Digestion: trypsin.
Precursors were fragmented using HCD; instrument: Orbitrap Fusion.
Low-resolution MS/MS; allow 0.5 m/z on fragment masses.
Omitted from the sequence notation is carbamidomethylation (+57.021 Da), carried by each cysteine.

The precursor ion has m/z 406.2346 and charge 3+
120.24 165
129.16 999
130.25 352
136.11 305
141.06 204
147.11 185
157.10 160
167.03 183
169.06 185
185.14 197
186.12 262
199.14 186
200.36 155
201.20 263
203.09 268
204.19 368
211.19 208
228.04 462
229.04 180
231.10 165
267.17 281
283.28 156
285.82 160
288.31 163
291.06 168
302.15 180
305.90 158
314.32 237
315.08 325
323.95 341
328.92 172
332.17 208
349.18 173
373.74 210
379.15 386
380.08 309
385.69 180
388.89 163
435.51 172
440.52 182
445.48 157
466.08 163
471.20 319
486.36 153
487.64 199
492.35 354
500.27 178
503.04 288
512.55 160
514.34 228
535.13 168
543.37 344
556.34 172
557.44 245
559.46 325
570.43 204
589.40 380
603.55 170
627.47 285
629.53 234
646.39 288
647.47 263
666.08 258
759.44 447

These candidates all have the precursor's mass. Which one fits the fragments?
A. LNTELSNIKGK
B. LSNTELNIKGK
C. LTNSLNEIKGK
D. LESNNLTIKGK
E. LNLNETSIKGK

Choice A, LNTELSNIKGK.

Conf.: high
Fragment ions:
  129.16 y1-18
  147.11 y1
  186.12 y2-18
  204.19 y2
  228.04 b2
  323.95 y6^2
  332.17 y3
  559.46 y5
  646.39 y6
  759.44 y7